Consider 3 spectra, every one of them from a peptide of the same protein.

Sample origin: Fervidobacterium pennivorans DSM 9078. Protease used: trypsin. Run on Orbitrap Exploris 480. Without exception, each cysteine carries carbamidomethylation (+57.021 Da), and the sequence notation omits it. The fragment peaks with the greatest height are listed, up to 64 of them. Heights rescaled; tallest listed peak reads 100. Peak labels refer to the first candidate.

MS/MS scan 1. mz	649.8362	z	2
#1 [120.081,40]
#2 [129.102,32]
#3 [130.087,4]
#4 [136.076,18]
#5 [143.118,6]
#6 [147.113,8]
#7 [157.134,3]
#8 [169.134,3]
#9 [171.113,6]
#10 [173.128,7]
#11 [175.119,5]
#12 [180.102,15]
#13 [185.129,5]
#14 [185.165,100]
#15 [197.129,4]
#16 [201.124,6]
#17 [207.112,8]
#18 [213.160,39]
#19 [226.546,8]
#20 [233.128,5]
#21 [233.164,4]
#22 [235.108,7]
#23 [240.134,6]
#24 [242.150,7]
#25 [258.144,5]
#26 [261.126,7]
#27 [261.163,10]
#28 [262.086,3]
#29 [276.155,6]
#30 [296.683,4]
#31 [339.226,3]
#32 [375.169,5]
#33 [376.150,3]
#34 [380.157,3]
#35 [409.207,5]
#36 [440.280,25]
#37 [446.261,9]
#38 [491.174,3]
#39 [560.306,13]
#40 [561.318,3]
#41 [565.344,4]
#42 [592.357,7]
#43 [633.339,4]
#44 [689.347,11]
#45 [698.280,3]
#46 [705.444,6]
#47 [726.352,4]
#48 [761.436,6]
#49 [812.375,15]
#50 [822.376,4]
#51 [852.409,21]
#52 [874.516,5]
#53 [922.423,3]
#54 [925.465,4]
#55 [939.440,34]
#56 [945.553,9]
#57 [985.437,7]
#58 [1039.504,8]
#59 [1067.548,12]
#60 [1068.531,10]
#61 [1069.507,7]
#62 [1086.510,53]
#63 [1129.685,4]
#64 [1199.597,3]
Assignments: y1 (147.11), y2 (276.16), y4 (446.26), y5 (560.31), y6 (689.35), y7 (852.41), y8 (939.44), y9 (1086.51), y10 (1199.60), b2 (213.16), y1-18 (129.10), y1-17 (130.09), y2-18 (258.14), y8-17 (922.42), a2 (185.17), int. GI-28 (143.12), int. GI (171.11), int. FS-28 (207.11), int. FS (235.11), imm. F (120.08), imm. Y (136.08)
Assignment: VIFSYENGIEK
Certainty: 99%

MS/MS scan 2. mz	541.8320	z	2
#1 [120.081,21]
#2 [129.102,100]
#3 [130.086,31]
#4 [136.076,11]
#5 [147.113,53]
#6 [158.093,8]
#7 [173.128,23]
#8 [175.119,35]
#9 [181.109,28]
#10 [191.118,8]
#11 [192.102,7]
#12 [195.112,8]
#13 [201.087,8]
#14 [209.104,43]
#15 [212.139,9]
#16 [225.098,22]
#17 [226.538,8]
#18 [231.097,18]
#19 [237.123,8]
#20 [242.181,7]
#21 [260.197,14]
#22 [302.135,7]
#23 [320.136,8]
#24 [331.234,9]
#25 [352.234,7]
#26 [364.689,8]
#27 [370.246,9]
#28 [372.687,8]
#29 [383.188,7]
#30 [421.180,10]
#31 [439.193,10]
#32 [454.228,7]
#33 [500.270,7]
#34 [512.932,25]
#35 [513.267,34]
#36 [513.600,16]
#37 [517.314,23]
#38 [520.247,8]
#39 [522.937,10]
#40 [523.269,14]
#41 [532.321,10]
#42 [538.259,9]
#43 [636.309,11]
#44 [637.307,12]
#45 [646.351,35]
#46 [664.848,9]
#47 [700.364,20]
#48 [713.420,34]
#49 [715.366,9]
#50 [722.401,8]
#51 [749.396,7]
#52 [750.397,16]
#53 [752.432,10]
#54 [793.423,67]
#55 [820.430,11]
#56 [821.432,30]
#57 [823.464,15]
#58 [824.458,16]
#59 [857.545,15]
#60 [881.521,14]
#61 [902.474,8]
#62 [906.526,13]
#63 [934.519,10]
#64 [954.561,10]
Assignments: y1 (147.11), y2 (260.20), y3 (331.23), y7 (713.42), y9 (954.56), b3 (370.25), b7 (752.43), b8 (823.46), y1-18 (129.10), y1-17 (130.09), y8-17 (824.46), b3-18 (352.23)
Assignment: KLQPAVDAIK
Certainty: 99%

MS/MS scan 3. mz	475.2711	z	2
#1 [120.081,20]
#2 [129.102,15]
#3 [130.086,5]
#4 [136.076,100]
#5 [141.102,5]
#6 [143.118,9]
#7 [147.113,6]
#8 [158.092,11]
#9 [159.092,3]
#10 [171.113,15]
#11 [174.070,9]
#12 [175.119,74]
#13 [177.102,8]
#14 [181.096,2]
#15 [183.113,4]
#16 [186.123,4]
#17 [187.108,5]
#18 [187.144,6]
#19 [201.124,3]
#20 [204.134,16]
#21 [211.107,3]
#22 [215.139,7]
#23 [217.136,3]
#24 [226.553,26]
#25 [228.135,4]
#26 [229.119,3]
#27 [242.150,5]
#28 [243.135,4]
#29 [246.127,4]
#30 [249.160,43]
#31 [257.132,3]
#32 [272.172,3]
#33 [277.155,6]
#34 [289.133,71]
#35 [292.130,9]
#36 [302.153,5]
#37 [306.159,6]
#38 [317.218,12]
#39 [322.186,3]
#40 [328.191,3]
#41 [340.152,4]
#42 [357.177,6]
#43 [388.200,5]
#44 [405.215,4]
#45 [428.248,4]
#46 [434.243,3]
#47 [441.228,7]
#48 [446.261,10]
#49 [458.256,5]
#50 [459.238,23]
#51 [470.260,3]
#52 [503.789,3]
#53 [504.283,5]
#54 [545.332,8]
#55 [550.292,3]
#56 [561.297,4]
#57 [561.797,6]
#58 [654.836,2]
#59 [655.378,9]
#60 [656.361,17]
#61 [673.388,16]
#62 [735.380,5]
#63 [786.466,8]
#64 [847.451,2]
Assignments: y1 (147.11), y2 (204.13), y3 (317.22), y4 (446.26), y5 (545.33), y6 (673.39), y7 (786.47), b2 (277.16), b3 (405.22), b4 (504.28), y1-18 (129.10), y1-17 (130.09), y2-18 (186.12), y2-17 (187.11), y4-18 (428.25), y6-18 (655.38), y6-17 (656.36), y6-18^2 (328.19), a2 (249.16), int. QVE (357.18), int. LQVE (470.26), imm. Y (136.08)
Assignment: YLQVELGK
Certainty: 99%

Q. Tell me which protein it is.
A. Membrane protein insertase YidC (yidC, H9UCU1).

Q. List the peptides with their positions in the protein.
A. YLQVELGK (39-46), VIFSYENGIEK (108-118), KLQPAVDAIK (281-290).

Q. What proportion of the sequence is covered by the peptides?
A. 29 of 448 residues covered (6%).